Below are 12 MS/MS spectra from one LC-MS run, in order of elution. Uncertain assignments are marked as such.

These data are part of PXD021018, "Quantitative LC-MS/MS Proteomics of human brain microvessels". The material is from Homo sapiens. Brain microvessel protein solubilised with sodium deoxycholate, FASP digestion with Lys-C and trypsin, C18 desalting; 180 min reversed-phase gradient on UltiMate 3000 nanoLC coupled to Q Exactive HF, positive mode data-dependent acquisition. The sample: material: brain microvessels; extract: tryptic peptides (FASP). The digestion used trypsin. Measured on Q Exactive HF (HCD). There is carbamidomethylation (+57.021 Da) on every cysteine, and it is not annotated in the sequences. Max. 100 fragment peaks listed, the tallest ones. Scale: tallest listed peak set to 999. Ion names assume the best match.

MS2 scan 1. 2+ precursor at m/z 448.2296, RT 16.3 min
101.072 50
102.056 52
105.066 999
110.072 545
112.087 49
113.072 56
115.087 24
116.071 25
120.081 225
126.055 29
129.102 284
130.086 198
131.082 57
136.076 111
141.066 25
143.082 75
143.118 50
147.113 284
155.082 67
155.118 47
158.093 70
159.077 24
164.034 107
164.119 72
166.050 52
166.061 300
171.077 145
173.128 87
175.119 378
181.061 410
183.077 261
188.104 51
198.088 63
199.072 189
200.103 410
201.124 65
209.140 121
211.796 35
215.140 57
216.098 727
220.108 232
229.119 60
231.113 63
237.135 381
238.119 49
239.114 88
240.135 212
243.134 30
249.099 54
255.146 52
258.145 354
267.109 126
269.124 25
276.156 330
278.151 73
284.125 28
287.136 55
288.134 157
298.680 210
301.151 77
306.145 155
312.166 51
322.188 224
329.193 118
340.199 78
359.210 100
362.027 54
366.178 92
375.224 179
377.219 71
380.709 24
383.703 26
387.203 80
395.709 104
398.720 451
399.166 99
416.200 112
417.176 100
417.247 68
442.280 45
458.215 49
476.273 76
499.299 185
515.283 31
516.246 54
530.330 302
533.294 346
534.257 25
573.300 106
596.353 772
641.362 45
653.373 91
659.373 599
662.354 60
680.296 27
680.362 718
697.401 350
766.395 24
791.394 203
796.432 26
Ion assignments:
ion	m/z
immonium Q	101.072
immonium E	102.056
immonium F	120.081
y1-H2O	129.102
y1-NH3	130.086
y1	147.113
a2	188.104
b2-H2O	198.088
b2-NH3	199.072
b2	216.098
y2-H2O	258.145
y2	276.156
internal-FGT-H2O	288.134
internal-FGT	306.145
y3	375.224
y7-H2O²⁺	395.709
y4	476.273
y5-H2O	515.283
y5	533.294
y6-H2O	662.354
y6	680.362
y7-NH3	791.394
Candidate: SQFGTVEK (confidence 99%)
Elemental formula: C39H62N10O14
Error: -0.1 ppm
Explained intensity: 30%
Bond coverage: 6 of 7
Measured neutral mass: 894.445 Da

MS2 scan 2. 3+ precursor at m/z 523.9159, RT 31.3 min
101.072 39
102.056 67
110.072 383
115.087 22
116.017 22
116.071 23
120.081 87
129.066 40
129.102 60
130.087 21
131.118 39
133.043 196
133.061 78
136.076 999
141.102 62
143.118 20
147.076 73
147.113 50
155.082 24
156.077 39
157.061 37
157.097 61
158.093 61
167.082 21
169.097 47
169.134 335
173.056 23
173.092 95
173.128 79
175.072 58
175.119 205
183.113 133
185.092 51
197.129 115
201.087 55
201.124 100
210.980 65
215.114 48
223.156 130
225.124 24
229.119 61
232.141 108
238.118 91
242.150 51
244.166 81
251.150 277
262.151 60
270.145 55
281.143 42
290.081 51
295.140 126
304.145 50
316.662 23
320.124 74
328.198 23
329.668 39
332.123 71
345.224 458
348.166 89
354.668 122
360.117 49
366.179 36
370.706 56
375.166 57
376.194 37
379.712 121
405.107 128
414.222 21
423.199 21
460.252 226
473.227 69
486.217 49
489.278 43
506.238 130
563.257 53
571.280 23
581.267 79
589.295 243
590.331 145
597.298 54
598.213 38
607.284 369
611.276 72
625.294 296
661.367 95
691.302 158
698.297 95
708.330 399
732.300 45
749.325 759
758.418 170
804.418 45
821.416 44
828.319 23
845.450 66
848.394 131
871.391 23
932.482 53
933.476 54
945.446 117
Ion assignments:
ion	m/z
immonium E	102.056
immonium H	110.072
immonium C(cam)	133.043
y1-NH3	158.093
internal-PV-CO	169.134
internal-DG	173.056
y1	175.119
internal-PV	197.129
internal-LD-CO	201.124
y2-NH3	215.114
a2	223.156
internal-LD	229.119
y2	232.141
b2	251.150
internal-CE	290.081
b6-H2O²⁺	304.145
y3-NH3	328.198
y3	345.224
b3-H2O	348.166
b3	366.179
y6²⁺	375.166
internal-CED	405.107
b4	423.199
y4	460.252
y8²⁺	473.227
b5-H2O	506.238
y5-H2O	571.280
y5	589.295
a6	597.298
b6-H2O	607.284
b6	625.294
y13-NH3²⁺	708.330
y6-NH3	732.300
y6	749.325
b8	821.416
y7	848.394
y8	945.446
Candidate: HLDGTTPVCEDIGR (confidence 99%)
Elemental formula: C64H104N20O24S
Error: +0.4 ppm
Explained intensity: 55%
Bond coverage: 11 of 13
Measured neutral mass: 1568.726 Da

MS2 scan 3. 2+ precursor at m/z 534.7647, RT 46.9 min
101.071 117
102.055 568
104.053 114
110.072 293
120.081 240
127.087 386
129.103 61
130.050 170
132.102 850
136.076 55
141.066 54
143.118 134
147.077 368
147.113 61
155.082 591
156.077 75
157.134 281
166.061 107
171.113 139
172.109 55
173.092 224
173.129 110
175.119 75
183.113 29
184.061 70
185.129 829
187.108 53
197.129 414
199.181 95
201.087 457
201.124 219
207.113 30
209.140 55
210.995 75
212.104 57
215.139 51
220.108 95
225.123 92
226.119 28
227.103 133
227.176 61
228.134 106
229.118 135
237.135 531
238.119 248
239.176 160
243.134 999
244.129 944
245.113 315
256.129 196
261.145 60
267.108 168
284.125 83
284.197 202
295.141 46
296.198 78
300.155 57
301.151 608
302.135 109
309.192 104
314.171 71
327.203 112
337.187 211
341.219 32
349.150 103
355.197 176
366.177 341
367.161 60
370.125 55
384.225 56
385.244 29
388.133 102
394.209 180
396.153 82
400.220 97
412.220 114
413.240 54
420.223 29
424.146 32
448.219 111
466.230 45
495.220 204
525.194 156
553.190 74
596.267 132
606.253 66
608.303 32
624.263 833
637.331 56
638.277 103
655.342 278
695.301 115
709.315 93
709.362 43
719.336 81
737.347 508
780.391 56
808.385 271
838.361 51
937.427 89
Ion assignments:
ion	m/z
immonium E	102.055
immonium H	110.072
y1	132.102
a2	209.140
b2	237.135
y2-H2O	243.134
y2	261.145
y3-H2O	314.171
b3	366.177
internal-EEE-H2O	370.125
internal-EEE	388.133
internal-HEE	396.153
b4	495.220
internal-HEEE	525.194
a5	596.267
b5-H2O	606.253
b5	624.263
b6-H2O	719.336
b6	737.347
a7	780.391
b7	808.385
b8	937.427
Candidate: VHEEEIAEL (confidence 99%)
Elemental formula: C46H73N11O18
Error: +1.3 ppm
Explained intensity: 35%
Bond coverage: 7 of 8
Measured neutral mass: 1067.515 Da

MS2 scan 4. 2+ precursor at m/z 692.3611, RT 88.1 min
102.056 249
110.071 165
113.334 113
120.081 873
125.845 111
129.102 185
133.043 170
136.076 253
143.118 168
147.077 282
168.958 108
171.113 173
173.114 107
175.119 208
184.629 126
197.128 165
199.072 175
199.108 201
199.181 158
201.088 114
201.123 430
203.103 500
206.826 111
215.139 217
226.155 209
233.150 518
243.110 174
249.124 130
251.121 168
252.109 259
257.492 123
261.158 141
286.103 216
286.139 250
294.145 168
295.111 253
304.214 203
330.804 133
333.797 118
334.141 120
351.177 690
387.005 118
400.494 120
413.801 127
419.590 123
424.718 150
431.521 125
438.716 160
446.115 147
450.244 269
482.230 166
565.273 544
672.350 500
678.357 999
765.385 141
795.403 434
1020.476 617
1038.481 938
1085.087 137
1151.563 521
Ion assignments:
ion	m/z
y1-H2O	102.056
immonium H	110.071
internal-GL-CO	143.118
internal-GL	171.113
internal-IS	201.123
y2-H2O	215.139
y2	233.150
b2	252.109
b3	351.177
b8-H2O²⁺	438.716
b4	450.244
b9-H2O²⁺	482.230
b5	565.273
b6	678.357
b7	765.385
b10-H2O	1020.476
b10	1038.481
b11	1151.563
Candidate: NHVVDISESGLIT (confidence 99%)
Elemental formula: C59H98N16O22
Error: +2.5 ppm
Explained intensity: 46%
Bond coverage: 8 of 12
Measured neutral mass: 1382.708 Da

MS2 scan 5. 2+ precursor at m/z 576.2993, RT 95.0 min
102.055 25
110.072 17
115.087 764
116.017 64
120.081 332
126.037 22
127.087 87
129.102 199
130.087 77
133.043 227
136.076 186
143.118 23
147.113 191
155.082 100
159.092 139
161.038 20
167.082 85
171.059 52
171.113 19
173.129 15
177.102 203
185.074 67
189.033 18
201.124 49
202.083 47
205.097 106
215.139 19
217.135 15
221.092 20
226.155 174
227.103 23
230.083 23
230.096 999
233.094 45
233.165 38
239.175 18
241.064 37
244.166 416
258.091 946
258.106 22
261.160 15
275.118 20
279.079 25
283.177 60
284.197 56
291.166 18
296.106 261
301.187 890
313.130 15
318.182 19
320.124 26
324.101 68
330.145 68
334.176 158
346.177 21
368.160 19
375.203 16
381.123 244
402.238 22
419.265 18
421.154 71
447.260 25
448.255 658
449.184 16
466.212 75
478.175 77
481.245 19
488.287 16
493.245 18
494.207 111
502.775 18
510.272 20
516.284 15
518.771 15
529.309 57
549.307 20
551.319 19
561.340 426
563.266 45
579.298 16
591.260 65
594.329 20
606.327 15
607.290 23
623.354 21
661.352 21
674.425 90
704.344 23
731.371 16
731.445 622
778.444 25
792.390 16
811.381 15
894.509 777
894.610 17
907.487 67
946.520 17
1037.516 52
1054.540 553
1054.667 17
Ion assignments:
ion	m/z
immonium F	120.081
internal-GP-CO	127.087
y1-H2O	129.102
y1-NH3	130.087
immonium C(cam)	133.043
immonium Y	136.076
internal-GI-CO	143.118
y1	147.113
internal-GP	155.082
internal-GI	171.113
internal-FG-CO	177.102
internal-FG	205.097
internal-YG	221.092
y2-H2O	226.155
a2	230.096
internal-LF-CO	233.165
y2	244.166
b2	258.091
internal-LF	261.160
y3-H2O	283.177
internal-GIL	284.197
internal-CY-CO	296.106
y3	301.187
internal-LFG	318.182
internal-CY	324.101
internal-YGI	334.176
internal-CYG	381.123
b3	421.154
internal-YGIL	447.260
y4	448.255
b4	478.175
internal-CYGI	494.207
y5	561.340
a5	563.266
b5	591.260
y6	674.425
b6	704.344
y7	731.445
y8	894.509
y9-NH3	1037.516
y9	1054.540
Candidate: PCYGILFGPK (confidence 99%)
Elemental formula: C55H82N12O13S
Error: -0.4 ppm
Explained intensity: 80%
Bond coverage: 9 of 9
Measured neutral mass: 1150.584 Da

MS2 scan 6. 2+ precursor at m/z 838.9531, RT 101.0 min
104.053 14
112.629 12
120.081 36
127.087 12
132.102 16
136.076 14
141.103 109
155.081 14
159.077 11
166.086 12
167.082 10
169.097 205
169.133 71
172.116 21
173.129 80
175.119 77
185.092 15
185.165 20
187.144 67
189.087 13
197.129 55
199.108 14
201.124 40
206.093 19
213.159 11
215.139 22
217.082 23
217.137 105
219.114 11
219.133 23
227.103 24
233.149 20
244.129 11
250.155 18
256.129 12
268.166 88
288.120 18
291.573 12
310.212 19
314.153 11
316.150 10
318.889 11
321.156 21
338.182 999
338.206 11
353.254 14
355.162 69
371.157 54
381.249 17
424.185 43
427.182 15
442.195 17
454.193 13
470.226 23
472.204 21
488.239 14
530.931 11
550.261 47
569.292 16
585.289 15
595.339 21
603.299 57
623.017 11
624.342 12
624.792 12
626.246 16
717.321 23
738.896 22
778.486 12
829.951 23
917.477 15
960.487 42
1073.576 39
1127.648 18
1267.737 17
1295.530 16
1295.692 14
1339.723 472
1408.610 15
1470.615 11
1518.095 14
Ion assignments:
ion	m/z
immonium Y	136.076
internal-GT	159.077
a2	173.129
y1	175.119
internal-VI-CO	185.165
internal-TL-CO	187.144
internal-TL-H2O	197.129
b2	201.124
internal-VI	213.159
internal-TL	215.139
internal-GTE	288.120
y2-NH3	321.156
y2	338.182
b5-H2O	470.226
b5	488.239
y4	550.261
b6-H2O	569.292
y10²⁺	595.339
y13²⁺	738.896
precursor-H2O²⁺	829.951
y8-NH3	960.487
y9-NH3	1073.576
b11	1127.648
b13	1339.723
Candidate: SIGTEVIGTLRPDYR (confidence 70%)
Measured neutral mass: 1675.892 Da

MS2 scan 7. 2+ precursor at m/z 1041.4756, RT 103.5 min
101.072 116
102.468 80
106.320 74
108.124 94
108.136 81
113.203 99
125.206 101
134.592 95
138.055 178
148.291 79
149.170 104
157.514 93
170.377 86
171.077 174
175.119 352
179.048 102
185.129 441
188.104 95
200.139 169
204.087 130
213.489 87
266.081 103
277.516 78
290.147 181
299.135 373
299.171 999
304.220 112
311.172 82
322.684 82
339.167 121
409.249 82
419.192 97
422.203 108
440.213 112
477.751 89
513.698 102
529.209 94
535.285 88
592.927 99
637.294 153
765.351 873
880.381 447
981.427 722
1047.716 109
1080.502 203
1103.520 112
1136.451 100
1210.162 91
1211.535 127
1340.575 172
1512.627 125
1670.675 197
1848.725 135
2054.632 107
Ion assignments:
ion	m/z
immonium Q	101.072
y1	175.119
b2	185.129
y2	290.147
b3	299.171
y3	419.192
y5	637.294
y6	765.351
y7	880.381
y8	981.427
y9	1080.502
y10	1211.535
y11	1340.575
y13	1512.627
y15	1670.675
Candidate: IANLGTGDEMVTDQAFEDR (confidence 99%)
Elemental formula: C86H136N24O34S
Error: -0.2 ppm
Explained intensity: 55%
Bond coverage: 14 of 18
Measured neutral mass: 2080.937 Da

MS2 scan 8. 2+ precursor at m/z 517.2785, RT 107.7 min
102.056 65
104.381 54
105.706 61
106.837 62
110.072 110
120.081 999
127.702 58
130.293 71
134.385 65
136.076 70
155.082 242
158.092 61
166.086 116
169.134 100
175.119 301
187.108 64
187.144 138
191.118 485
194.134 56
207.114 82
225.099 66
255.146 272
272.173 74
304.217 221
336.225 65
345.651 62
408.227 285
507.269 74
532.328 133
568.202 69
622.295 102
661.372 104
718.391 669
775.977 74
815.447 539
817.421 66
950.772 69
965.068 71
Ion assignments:
ion	m/z
immonium E	102.056
immonium F	120.081
internal-PG	155.082
y1-NH3	158.092
y1	175.119
a2	191.118
y7²⁺	408.227
y4	532.328
y5	661.372
y6	718.391
y7	815.447
Candidate: AFPGEMLLR (confidence 99%)
Elemental formula: C47H76N12O12S
Error: -0.2 ppm
Explained intensity: 62%
Bond coverage: 5 of 8
Measured neutral mass: 1032.542 Da

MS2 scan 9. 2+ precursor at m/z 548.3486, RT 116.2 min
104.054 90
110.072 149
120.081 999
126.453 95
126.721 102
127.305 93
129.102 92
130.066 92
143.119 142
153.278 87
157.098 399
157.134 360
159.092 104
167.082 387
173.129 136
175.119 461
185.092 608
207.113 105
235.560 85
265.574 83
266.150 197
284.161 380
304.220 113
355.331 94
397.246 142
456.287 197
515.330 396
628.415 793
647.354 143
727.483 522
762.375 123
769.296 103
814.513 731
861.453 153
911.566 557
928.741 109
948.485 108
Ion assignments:
ion	m/z
internal-PS-CO	157.098
a2	157.134
internal-PS-H2O	167.082
y1	175.119
internal-PS	185.092
internal-PSV-H2O	266.150
internal-PSV	284.161
internal-LPSV	397.246
y8²⁺	456.287
y4	515.330
y5	628.415
y6	727.483
y7	814.513
y8	911.566
Candidate: ALPSVLINIR (confidence 99%)
Elemental formula: C50H90N14O13
Error: +1.3 ppm
Explained intensity: 64%
Bond coverage: 6 of 9
Measured neutral mass: 1094.683 Da

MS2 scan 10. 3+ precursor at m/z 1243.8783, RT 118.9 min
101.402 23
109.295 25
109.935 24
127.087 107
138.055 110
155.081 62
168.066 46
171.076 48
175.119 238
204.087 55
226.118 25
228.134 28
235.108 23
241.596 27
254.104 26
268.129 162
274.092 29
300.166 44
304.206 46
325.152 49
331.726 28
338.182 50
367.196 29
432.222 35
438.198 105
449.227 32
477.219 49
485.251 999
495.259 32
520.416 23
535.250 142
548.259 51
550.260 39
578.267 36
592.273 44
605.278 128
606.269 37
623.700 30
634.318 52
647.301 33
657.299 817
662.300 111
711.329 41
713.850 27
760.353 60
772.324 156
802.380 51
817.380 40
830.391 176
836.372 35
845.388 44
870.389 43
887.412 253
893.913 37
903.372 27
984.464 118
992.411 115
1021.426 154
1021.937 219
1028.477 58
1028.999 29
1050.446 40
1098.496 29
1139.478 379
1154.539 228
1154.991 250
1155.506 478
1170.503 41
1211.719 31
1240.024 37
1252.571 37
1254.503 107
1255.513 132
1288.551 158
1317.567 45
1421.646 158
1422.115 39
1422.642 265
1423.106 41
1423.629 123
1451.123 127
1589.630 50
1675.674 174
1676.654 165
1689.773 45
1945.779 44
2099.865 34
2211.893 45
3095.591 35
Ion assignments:
ion	m/z
a2	127.087
b2	155.081
internal-P[Oxidation]G	171.076
y1	175.119
internal-PQ	226.118
internal-GPP[Oxidation]	268.129
internal-GPP[Oxidation]G	325.152
y2	338.182
internal-PP[Oxidation]GV	367.196
internal-P[Oxidation]GPP[Oxidation]G	438.198
a5	449.227
b5	477.219
y3	485.251
internal-PP[Oxidation]GPP[Oxidation]G	535.250
internal-PQGHQ	548.259
b6	605.278
y5	657.299
b7	662.300
b16²⁺	711.329
y6	772.324
b9	830.391
b19-NH3²⁺	836.372
b10-NH3	870.389
b10	887.412
b11	984.464
y8	992.411
y19²⁺	1021.426
y9	1139.478
b13	1154.539
y22²⁺	1154.991
y24²⁺	1240.024
y10	1254.503
y10 13C	1255.513
y25²⁺	1288.551
b16	1421.646
y28²⁺	1422.115
b16 13C	1422.642
y15	1675.674
Candidate: GPQGHQGPAGPP[Oxidation]GPP[Oxidation]GPP[Oxidation]GPP[Oxidation]GVSGGGYDFGYDGDFYR (confidence 70%)
Measured neutral mass: 3728.613 Da

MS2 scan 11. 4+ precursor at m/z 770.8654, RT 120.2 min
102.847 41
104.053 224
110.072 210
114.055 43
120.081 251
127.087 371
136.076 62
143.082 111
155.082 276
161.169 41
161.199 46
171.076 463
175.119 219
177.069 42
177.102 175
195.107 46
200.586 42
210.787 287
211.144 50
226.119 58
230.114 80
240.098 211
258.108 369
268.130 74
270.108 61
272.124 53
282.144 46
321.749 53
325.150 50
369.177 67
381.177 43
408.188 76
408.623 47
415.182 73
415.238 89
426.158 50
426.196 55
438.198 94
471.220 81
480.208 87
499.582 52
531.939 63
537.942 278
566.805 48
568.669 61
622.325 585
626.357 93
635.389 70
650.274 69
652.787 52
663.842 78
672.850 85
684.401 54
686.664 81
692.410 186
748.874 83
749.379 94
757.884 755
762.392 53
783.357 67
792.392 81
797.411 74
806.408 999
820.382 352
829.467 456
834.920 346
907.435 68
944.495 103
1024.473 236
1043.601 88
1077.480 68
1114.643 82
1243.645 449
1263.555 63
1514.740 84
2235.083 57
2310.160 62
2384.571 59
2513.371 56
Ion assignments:
ion	m/z
immonium M	104.053
immonium H	110.072
immonium F	120.081
internal-GP-CO	127.087
internal-P[Oxidation]G-CO	143.082
internal-GP	155.082
internal-P[Oxidation]G	171.076
y1	175.119
a2	177.102
internal-LP	211.144
internal-P[Oxidation]GP	268.130
internal-GPD	270.108
internal-P[Oxidation]GT	272.124
internal-GPP[Oxidation]G	325.150
internal-PP[Oxidation]GT	369.177
internal-P[Oxidation]GPP[Oxidation]	381.177
internal-P[Oxidation]SVD	415.182
y7²⁺	415.238
internal-P[Oxidation]GPP[Oxidation]G	438.198
internal-PP[Oxidation]GPD	480.208
y15³⁺	537.942
y11²⁺	622.325
y5	635.389
y12-H2O²⁺	663.842
y12²⁺	672.850
y6	692.410
y14-H2O²⁺	748.874
y14-H2O²⁺ 13C	749.379
y14²⁺	757.884
y15-H2O²⁺	797.411
y15²⁺	806.408
y7	829.467
y16²⁺	834.920
y8	944.495
b11	1024.473
y11	1243.645
Candidate: GFP[Oxidation]GPP[Oxidation]GPDGLPGSM[Oxidation]GPP[Oxidation]GTP[Oxidation]SVDHGFLVTR (confidence 20%); alternatively GFP[Oxidation]GP[Oxidation]PGPDGLP[Oxidation]GSMGPP[Oxidation]GTP[Oxidation]SVDHGFLVTR (confidence 15%)
Too few site-determining ions to place the modification firmly.
Measured neutral mass: 3079.432 Da

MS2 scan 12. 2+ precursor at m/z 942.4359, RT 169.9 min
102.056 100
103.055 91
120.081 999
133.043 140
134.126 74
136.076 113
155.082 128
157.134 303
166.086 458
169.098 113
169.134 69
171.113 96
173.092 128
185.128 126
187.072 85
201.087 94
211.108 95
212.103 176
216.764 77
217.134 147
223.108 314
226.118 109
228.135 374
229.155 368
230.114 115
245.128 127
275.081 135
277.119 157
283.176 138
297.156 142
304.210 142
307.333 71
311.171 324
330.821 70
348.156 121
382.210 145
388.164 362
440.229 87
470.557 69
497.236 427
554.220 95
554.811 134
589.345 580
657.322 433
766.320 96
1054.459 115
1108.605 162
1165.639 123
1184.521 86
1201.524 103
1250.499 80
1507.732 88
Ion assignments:
ion	m/z
immonium E	102.056
immonium F	120.081
immonium C(cam)	133.043
y1	166.086
b2-NH3	211.108
y2	223.108
b2	228.135
internal-FEA	348.156
b3	388.164
b13-NH3²⁺	766.320
b9	1054.459
b10	1201.524
Candidate: INCLEGTHEFFEAIGF (confidence 85%)
Elemental formula: C86H122N20O26S
Error: +0.7 ppm
Explained intensity: 34%
Bond coverage: 6 of 15
Measured neutral mass: 1882.857 Da